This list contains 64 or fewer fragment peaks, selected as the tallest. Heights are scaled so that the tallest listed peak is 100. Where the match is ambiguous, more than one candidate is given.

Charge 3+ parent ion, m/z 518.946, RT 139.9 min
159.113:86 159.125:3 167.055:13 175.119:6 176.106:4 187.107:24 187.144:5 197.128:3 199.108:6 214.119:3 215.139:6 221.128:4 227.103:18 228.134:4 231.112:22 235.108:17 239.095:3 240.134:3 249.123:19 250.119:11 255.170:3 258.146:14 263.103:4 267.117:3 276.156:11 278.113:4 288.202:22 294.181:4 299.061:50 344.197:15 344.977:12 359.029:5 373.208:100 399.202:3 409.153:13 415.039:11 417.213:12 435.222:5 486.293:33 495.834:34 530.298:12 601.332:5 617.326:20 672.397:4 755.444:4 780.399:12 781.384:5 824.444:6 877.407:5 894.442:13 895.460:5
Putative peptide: SVFTLLNYMLPEK, probability 0.99
Monoisotopic mass: 1553.8164 Da
Explained intensity: 65%
Backbone bonds with an ion: 8 of 12
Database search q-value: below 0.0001
Source protein: Phosphoenolpyruvate carboxykinase (ATP) (pckA, Q5LVJ2)
Residues: 201-213
Organism: Ruegeria pomeroyi
Precursor neutral mass: 1553.816 Da
Order taken from the database: S1-V2, F3-T4, E12-K13
Annotated peaks:
276.156: y(2) +EK
373.208: y(3) +P
486.293: y(4) +L
617.326: y(5) +M
780.399: y(6) +Y
894.442: y(7) +N
187.107: b(2) +SV
435.222: b(4) +FT
258.146: y(2)-H2O
877.407: y(7)-NH3
417.213: b(4)-H2O
530.298: b(5)-H2O
159.113: a(2)
187.144: internal-TL-CO
197.128: internal-TL-H2O
199.108: internal-PE-CO
215.139: internal-TL
221.128: internal-FT-CO
227.103: internal-PE
228.134: internal-LN
231.112: internal-FT-H2O
249.123: internal-FT
250.119: internal-NY-CO
278.113: internal-NY
409.153: internal-NYM

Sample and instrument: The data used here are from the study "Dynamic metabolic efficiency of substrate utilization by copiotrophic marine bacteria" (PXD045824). The study covers Alteromonas macleodii and Ruegeria pomeroyi DSS-3. Conditions of this sample: strain: DSS-3; material: cells; medium: acetate. Peptides were generated by digestion with trypsin. Data acquired on Orbitrap Fusion.